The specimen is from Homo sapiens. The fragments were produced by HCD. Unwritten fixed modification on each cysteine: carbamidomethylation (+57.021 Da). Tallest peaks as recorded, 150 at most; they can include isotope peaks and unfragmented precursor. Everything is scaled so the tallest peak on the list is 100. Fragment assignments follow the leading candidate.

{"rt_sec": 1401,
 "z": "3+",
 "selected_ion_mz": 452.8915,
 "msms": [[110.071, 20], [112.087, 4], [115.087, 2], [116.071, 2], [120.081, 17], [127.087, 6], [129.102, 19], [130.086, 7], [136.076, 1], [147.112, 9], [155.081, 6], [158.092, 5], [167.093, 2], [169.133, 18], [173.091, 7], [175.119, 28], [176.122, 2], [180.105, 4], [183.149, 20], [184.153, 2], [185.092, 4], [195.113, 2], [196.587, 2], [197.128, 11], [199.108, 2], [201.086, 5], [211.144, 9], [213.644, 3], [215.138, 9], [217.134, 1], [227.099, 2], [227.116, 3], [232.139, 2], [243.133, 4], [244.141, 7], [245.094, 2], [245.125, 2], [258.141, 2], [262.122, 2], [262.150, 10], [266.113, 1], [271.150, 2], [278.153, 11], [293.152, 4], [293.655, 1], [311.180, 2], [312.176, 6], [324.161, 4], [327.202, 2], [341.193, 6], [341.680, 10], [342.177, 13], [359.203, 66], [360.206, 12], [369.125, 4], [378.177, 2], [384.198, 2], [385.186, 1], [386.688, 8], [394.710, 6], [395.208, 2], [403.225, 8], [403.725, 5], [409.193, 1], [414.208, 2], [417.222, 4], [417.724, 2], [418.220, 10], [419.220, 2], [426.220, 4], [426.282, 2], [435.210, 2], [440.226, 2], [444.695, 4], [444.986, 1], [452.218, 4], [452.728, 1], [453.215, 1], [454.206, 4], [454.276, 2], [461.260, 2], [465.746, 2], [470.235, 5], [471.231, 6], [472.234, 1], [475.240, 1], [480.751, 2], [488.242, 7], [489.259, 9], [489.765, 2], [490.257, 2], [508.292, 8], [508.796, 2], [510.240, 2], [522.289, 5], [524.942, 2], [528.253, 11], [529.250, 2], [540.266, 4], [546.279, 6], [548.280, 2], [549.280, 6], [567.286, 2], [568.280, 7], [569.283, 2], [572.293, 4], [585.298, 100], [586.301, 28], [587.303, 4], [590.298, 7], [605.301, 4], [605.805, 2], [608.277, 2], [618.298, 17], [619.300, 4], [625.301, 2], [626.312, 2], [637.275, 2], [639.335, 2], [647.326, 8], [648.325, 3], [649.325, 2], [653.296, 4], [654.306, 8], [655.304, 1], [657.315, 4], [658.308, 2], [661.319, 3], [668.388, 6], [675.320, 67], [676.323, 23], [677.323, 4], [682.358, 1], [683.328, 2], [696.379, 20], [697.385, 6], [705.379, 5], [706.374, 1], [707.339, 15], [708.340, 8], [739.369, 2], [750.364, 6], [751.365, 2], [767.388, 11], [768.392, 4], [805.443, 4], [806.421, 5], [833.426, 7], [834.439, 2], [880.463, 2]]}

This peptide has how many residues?
12 residues long.

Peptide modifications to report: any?
Nope.

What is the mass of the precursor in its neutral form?
1355.653 Da, i.e. (m/z − 1.00728) × 3.

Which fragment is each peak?
* 175.12 = y1
* 262.15 = y2
* 359.20 = y3
* 180.11 = y3(2+)
* 488.24 = y4
* 585.30 = y5
* 293.15 = y5(2+)
* 341.68 = y6(2+)
* 739.37 = y7
* 548.28 = y10(2+)
* 605.30 = y11(2+)
* 418.22 = b3
* 489.26 = b4
* 618.30 = b5
* 675.32 = b6
* 386.69 = b7(2+)
* 158.09 = y1-17
* 244.14 = y2-18
* 245.13 = y2-17
* 341.19 = y3-18
* 342.18 = y3-17
* 470.24 = y4-18
* 567.29 = y5-18
* 245.09 = b2-17
* 657.32 = b6-18
* 378.18 = b7-17(2+)
* 461.26 = a4
* 647.33 = a6
* 127.09 = internal GP-28
* 155.08 = internal GP
* 173.09 = internal AE-28
* 185.09 = internal PS
* 195.11 = internal PP
* 201.09 = internal AE
* 271.15 = internal NR
* 414.21 = internal RAEG
* 471.23 = internal NRAE
* 112.09 = imm. R-17
* 120.08 = imm. F
* 176.12 = y1 13C
* 293.66 = y5(2+) 13C
* 360.21 = y3 13C
* 419.22 = b3 13C
* 472.23 = internal NRAE 13C
* 586.30 = y5 13C
* 587.30 = y5 13C2
* 605.81 = y11(2+) 13C
* 619.30 = b5 13C
* 648.33 = a6 13C
* 649.33 = a6 13C2
* 676.32 = b6 13C
* 677.32 = b6 13C2

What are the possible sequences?
FNRAEGPPEPSR [very high]

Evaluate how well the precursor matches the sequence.
m/z (calc) = 452.8933; error = -4.1 ppm.

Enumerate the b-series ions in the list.
b3, b4, b5, b6 and b7.